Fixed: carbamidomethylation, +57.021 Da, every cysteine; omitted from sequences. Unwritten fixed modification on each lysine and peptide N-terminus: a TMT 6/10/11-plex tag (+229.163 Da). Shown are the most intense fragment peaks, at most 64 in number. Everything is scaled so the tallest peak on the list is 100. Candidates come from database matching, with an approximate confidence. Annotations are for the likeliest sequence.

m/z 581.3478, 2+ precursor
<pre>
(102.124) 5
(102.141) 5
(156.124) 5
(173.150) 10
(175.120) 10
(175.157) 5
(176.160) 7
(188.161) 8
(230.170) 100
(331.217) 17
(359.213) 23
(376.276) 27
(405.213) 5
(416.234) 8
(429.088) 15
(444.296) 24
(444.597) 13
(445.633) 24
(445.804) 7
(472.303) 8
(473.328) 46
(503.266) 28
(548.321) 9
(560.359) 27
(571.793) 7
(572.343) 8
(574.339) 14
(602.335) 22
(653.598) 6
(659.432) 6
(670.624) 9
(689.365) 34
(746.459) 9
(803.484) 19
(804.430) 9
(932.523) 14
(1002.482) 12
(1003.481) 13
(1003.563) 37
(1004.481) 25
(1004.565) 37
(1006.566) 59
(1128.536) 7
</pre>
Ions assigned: 230.170 is cleaved tag, 331.217 is a1, 359.213 is b1, 376.276 is y1, 416.234 is b2, 473.328 is y2, 503.266 is b3, 560.359 is y3, 572.343 is parent-H2O 2+, 574.339 is a4, 602.335 is b4, 659.432 is y4, 689.365 is b5, 746.459 is y5, 803.484 is y6
Call: EGSVSPK
Match confidence: 0.99
Modified residues: only the fixed ones
Elemental formula: C45[13C]8H90N10[15N]2O16
Error: +0.3 ppm
Explained intensity: 49%
Bonds covered: 6 of 6
From protein: Thioredoxin-related transmembrane protein 4 (Tmx4, G3V912)

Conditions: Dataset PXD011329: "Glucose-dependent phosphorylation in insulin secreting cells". The sample analysed here came from Rattus norvegicus. Protein cleavage by trypsin. Note that the instrument was LTQ Orbitrap Elite.